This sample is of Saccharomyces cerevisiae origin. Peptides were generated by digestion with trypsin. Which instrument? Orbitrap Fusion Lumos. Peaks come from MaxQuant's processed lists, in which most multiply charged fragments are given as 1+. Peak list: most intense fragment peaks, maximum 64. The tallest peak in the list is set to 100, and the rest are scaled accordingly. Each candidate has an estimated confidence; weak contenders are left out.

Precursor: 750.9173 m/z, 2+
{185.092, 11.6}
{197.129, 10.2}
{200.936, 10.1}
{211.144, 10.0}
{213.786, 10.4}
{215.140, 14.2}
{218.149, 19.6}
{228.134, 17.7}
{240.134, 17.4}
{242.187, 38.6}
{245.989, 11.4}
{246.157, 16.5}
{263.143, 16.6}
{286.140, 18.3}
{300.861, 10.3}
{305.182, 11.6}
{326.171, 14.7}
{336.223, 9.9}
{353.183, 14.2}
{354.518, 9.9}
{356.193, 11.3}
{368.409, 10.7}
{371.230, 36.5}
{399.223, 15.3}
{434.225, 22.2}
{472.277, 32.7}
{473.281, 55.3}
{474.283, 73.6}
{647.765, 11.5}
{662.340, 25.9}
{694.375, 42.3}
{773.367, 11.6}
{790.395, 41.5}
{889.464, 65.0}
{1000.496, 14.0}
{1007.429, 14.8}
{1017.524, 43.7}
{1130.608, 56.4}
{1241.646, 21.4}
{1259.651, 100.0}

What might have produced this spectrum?
IKELQVQVEESAK (confidence 0.99)

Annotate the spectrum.
y2 at 218.15, internal-QV at 228.13, b2 at 242.19, y3 at 305.18, internal-QVQ at 356.19, b3 at 371.23, y4 at 434.23, y6 at 662.34, y12^2+ at 694.38, y7-NH3 at 773.37, y7 at 790.40, y8 at 889.46, y9-NH3 at 1000.50, y9 at 1017.52, y10 at 1130.61, y11-H2O at 1241.65, y11 at 1259.65

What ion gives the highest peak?
The signal at m/z 1259.651 is annotated y11: the last 11 residues (ELQVQVEESAK), charge 1+.

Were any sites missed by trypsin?
1 altogether: after K2.

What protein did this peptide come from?
Myosin-2 (MYO2, P19524), residues 968 to 980.

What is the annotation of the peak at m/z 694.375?
m/z 694.375 is labelled y12^2+, which refers to the last 12 residues (KELQVQVEESAK), charge 2+.